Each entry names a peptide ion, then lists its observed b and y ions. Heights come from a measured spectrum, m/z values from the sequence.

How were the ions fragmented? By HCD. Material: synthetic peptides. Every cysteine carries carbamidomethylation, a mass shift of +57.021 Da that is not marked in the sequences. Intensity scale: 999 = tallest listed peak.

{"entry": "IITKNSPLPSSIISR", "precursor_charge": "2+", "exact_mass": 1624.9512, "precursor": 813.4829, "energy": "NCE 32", "ms2": {"175.119": [296, "y1"], "227.175": [667, "b2"], "262.151": [61, "y2"], "328.223": [82, "b3"], "375.235": [81, "y3"], "570.361": [138, "b5"], "649.875": [180, "y12++"], "657.393": [210, "b6"], "700.399": [414, "y13++"], "756.941": [133, "y14++"], "759.436": [500, "y7"], "969.573": [999, "y9"], "1056.605": [628, "y10"], "1170.648": [926, "y11"], "1298.743": [95, "y12"], "1399.790": [181, "y13"]}}

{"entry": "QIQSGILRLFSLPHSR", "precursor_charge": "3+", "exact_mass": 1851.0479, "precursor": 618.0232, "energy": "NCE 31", "ms2": {"175.119": [160, "y1"], "242.150": [141, "b2"], "248.635": [45, "y4++"], "370.208": [29, "b3"], "399.210": [23, "y3"], "496.263": [227, "y4"], "556.820": [34, "y9++"], "609.347": [181, "y5"], "613.362": [137, "y10++"], "669.904": [57, "y11++"], "696.379": [124, "y6"], "698.415": [343, "y12++"], "741.931": [700, "y13++"], "805.960": [999, "y14++"], "843.447": [87, "y7"], "862.502": [73, "y15++"], "956.531": [42, "y8"]}}

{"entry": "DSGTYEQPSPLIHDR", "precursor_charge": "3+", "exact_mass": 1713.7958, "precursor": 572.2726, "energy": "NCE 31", "ms2": {"175.119": [233, "y1"], "203.066": [163, "b2"], "375.716": [409, "y6++"], "419.233": [83, "y7++"], "427.205": [272, "y3"], "467.759": [181, "y8++"], "540.289": [265, "y4"], "653.241": [77, "b6"], "653.373": [96, "y5"], "677.841": [81, "y11++"], "750.426": [999, "y6"], "781.300": [113, "b7"], "837.458": [170, "y7"], "934.510": [826, "y8"], "1062.569": [52, "y9"]}}